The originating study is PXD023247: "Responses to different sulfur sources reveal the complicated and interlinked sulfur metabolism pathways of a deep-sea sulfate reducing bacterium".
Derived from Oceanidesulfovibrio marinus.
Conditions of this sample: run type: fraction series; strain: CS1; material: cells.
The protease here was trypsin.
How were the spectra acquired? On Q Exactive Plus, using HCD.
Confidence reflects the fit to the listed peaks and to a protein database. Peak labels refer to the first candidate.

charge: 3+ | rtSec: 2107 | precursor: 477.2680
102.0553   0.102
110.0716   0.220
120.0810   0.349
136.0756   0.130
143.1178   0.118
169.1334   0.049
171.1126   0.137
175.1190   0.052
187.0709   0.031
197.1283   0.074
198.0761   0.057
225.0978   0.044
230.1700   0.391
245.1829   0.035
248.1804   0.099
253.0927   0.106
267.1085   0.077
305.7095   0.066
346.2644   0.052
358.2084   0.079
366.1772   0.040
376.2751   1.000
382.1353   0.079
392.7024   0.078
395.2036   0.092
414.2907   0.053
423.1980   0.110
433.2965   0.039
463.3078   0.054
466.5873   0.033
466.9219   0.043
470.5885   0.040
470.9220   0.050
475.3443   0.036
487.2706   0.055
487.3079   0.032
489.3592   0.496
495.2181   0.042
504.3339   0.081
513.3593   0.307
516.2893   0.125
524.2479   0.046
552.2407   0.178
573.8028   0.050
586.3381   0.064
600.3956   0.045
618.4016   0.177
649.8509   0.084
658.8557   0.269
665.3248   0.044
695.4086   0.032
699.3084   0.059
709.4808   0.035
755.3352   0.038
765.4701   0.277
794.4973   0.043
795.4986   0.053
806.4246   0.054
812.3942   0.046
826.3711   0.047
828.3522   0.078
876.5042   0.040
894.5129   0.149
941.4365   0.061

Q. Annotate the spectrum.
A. 376.2751 (y1 +K[+229.1629]) | 489.3592 (y2 +L) | 245.1829 (y2^2) | 618.4016 (y3 +E) | 765.4701 (y4 +F) | 894.5129 (y5 +E) | 516.2893 (y6^2 +H) | 573.8028 (y7^2 +D) | 658.8557 (y9^2 +GL) | 171.1126 (b2 +LG) | 665.3248 (b6) | 812.3942 (b7 +F) | 941.4365 (b8 +E) | 600.3956 (y3-H2O) | 876.5042 (y5-H2O) | 649.8509 (y9-H2O^2) | 143.1178 (a2) | 225.0978 (int(DH-CO)) | 253.0927 (int(DH)) | 267.1085 (int(HE)) | 366.1772 (int(LDH)) | 382.1353 (int(DHE)) | 423.1980 (int(GLDH)) | 495.2181 (int(LDHE)) | 102.0553 (immonium E) | 110.0716 (immonium H) | 120.0810 (immonium F) | 230.1700 (cleaved tag)

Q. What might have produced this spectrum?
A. LGLDHEFELK[+229.1629], firm

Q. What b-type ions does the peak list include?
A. b2, b6, b7 and b8.

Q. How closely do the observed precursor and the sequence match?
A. From the calculated m/z, 477.2678, an error of +0.4 ppm follows.

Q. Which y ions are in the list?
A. y1, y2, y3, y4, y5, y6, y7 and y9.